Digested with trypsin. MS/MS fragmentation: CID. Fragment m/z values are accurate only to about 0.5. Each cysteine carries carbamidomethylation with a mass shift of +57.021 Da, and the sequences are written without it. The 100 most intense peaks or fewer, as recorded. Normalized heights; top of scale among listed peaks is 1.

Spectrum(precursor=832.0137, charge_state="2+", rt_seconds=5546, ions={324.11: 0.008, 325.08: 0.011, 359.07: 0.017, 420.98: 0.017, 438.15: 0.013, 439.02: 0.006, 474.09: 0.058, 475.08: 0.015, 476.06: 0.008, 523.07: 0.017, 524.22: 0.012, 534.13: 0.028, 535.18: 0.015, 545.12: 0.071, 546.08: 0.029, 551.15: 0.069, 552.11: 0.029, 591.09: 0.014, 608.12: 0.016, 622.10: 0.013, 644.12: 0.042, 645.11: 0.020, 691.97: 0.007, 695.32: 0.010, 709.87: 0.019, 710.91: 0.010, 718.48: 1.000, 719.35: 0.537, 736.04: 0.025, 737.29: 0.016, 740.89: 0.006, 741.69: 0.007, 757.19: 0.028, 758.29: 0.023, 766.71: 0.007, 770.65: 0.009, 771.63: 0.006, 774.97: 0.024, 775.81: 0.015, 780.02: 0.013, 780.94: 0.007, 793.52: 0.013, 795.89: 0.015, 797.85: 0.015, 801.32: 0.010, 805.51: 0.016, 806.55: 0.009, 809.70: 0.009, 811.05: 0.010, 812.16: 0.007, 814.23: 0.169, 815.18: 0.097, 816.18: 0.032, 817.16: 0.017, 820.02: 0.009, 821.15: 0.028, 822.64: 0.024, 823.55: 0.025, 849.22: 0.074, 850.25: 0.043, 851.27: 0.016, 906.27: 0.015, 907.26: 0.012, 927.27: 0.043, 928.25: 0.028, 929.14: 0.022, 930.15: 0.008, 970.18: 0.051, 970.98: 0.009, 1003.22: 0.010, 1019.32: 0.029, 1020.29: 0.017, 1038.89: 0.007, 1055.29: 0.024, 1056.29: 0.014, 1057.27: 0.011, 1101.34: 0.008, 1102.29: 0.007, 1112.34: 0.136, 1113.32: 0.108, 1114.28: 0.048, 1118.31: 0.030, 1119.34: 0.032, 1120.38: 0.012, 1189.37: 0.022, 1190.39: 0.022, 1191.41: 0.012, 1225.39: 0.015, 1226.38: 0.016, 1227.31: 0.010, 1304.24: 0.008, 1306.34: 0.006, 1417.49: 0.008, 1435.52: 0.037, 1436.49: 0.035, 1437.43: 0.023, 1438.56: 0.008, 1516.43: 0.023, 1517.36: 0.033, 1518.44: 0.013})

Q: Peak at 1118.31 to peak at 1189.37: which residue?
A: The spacing comes out at 71.06. That corresponds to alanine (A), residue mass 71.04.

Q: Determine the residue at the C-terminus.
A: Lysine, written K.

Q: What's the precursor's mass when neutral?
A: It is 1662.013 Da, since (m/z − 1.00728) × 2 gives that value.

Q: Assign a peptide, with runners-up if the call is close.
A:
  NLPLLGQIGLVADLVK | very high

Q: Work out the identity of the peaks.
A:
- y4, 474.09
- y4 isotope, 475.08
- b5-17, 534.13
- y5, 545.12
- y5 isotope, 546.08
- b5, 551.15
- b5 isotope, 552.11
- y6, 644.12
- y6 isotope, 645.11
- y14^2+, 718.48
- b7, 736.04
- y7, 757.19
- y15^2+, 774.97
- y8, 814.23
- y8 isotope, 815.18
- precursor-18^2+, 822.64
- b8, 849.22
- b8 isotope, 850.25
- y9, 927.27
- y9 isotope, 928.25
- b10, 1019.32
- b10 isotope, 1020.29
- y10, 1055.29
- y10 isotope, 1056.29
- y11, 1112.34
- y11 isotope, 1113.32
- b11, 1118.31
- b12, 1189.37
- y14, 1435.52
- y14 isotope, 1436.49

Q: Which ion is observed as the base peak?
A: The peak at m/z 718.48 is the ion y14^2+, which here means the last 14 residues (PLLGQIGLVADLVK), charge 2+.

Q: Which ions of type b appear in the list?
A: b5, b7, b8, b10, b11 and b12.

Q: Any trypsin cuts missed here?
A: No missed sites.